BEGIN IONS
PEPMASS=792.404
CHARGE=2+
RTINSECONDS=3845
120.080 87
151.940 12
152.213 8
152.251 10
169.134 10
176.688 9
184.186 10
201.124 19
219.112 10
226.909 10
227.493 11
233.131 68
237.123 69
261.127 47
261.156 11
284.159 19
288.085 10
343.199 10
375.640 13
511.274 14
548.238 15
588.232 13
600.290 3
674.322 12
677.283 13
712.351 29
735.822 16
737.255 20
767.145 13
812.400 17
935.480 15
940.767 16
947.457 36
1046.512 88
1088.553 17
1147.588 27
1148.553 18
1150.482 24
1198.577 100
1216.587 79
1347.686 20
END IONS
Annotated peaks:
| m/z | ion |
|---|---|
| 237.12 | y2 |
| 261.13 | b2 |
| 548.24 | b5 |
| 677.28 | b6 |
| 947.46 | b9 |
| 1046.51 | b10 |
| 1147.59 | b11 |
| 1347.69 | b13 |
| 219.11 | y2-H2O |
| 284.16 | b3-CH4SO |
| 1216.59 | b12-H2O |
| 233.13 | a2 |
| 201.12 | internal LS |
| 343.20 | internal AAVT |
| 120.08 | immonium F |
Candidate: M[+15.9949]LSAEEKAAVTSLFA (0.99)
Modifications: oxidation on M1
Theoretical neutral mass: 1582.7913 Da
Explained intensity: 58%
Cleavages seen: 7 of 14
Species: Bos taurus
Neutral mass: 1582.793 Da

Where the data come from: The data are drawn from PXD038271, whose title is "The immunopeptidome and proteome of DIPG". In terms of species, the sample is from Homo sapiens. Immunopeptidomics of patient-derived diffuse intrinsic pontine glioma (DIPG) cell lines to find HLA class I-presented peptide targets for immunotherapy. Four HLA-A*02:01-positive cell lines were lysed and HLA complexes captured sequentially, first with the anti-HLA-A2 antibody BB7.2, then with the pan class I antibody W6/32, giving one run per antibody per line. Which protease was used? None; the peptides were measured undigested.